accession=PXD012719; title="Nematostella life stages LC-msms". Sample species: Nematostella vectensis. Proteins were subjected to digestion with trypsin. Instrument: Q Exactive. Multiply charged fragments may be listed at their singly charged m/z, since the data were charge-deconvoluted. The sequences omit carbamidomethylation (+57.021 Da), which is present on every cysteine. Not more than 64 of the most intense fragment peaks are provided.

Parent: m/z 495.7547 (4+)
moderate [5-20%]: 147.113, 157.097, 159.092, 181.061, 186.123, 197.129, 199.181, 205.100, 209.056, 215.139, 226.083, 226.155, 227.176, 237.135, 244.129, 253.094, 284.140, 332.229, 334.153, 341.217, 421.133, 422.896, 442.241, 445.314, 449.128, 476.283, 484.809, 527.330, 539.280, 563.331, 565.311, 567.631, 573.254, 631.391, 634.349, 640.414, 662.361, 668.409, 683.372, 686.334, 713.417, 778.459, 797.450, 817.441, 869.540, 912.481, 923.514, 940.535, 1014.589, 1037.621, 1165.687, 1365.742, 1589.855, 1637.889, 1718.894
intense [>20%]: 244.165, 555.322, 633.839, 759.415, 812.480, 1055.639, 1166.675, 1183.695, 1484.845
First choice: ENEELVHDVHFWIGKK
Estimated probability: 99%
Precursor mass error: -0.2 ppm; Explained intensity: 19%; Cleavages seen: 9 of 15; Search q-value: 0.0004; Source protein: Gelsolin-like domain-containing protein (NEMVEDRAFT_v1g243391, A7S7K4); Protein's organism: Nematostella vectensis; Residues the ladder does not order: E1-L5, V9-H10, G14-K15
Annotation:
m/z 147.113: y1 +K
m/z 332.229: y3 +GK
m/z 445.314: y4 +I
m/z 631.391: y5 +W
m/z 778.459: y6 +F
m/z 1014.589: y8 +VH
m/z 565.311: y9++ +D
m/z 633.839: y10++ +H
m/z 422.896: y10+++
m/z 1365.742: y11 +V
m/z 683.372: y11++
m/z 1589.855: y13-H2O
m/z 1718.894: y14-H2O
m/z 226.083: b2-H2O
m/z 159.092: imm W